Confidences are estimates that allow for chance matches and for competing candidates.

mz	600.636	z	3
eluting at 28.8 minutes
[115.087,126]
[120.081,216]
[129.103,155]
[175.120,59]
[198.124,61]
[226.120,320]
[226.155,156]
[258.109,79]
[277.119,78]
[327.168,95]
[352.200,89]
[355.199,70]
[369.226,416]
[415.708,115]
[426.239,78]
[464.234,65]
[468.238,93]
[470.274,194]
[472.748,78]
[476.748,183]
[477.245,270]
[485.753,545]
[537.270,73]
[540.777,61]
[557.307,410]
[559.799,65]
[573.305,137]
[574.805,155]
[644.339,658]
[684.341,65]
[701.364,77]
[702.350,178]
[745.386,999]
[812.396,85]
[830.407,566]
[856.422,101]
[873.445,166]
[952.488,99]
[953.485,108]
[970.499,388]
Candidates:
  PKEAFEQPQTSSTPPR [99%]
Modifications: none
Theoretical neutral mass: 1798.8850 Da
Organism: Homo sapiens
Observed mass: 1798.886 Da
Stretches of unproven order: P1-K2
Fragment assignments:
[115.087,126] "?"
[120.081,216] "F immonium"
[129.103,155] "?"
[175.120,59] "y1"
[198.124,61] "QP-CO internal"
[226.120,320] "QP internal"
[226.155,156] "b2"
[258.109,79] "EQ internal"
[277.119,78] "FE internal"
[327.168,95] "PQT internal"
[352.200,89] "y3-NH3"
[355.199,70] "b3"
[369.226,416] "y3"
[415.708,115] "b7++"
[426.239,78] "b4"
[464.234,65] "b8++"
[468.238,93] "?"
[470.274,194] "y4"
[472.748,78] "?"
[476.748,183] "y9-H2O++"
[477.245,270] "?"
[485.753,545] "y9++"
[537.270,73] "?"
[540.777,61] "y10-H2O++"
[557.307,410] "y5"
[559.799,65] "?"
[573.305,137] "b5"
[574.805,155] "?"
[644.339,658] "y6"
[684.341,65] "b6-H2O"
[701.364,77] "?"
[702.350,178] "b6"
[745.386,999] "y7"
[812.396,85] "b7-H2O"
[830.407,566] "b7"
[856.422,101] "y8-NH3"
[873.445,166] "y8"
[952.488,99] "y9-H2O"
[953.485,108] "y9-H2O 13C"
[970.499,388] "y9"

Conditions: The sample material stems from Homo sapiens. Fragmentation used: HCD.